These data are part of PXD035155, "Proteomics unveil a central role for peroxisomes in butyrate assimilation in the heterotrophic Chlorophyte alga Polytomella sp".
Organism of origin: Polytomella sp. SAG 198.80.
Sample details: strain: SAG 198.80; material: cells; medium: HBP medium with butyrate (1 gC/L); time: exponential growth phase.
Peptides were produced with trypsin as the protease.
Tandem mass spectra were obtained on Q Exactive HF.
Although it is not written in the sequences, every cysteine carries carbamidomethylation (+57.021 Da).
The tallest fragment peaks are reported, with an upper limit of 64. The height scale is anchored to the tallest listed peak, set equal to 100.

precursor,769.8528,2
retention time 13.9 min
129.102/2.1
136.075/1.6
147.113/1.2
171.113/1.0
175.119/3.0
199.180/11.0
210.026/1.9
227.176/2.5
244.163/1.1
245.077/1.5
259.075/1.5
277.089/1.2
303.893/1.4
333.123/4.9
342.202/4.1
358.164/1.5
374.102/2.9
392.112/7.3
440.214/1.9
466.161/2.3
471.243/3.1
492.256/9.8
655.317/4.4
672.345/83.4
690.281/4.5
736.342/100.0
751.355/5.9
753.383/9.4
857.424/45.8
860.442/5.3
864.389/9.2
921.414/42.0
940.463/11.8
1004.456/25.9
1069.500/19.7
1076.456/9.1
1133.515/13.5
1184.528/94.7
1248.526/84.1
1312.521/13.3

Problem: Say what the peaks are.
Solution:
* 175.119 = y1
* 492.256 = y4
* 736.342 = y6
* 864.389 = y7
* 921.414 = y8
* 1312.521 = y11
* 227.176 = b2
* 342.202 = b3
* 471.243 = b4
* 672.345 = y6-CH4SO
* 857.424 = y8-CH4SO
* 1004.456 = y9-CH4SO
* 1248.526 = y11-CH4SO
* 199.180 = a2
* 333.123 = internal M[Oxidation]GQ
* 374.102 = internal DEM[Oxidation]-H2O
* 392.112 = internal DEM[Oxidation]
* 136.075 = imm. Y

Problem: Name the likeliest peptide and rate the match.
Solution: LIDEM[Oxidation]GQPM[Oxidation]GPYR
Certainty: 0.99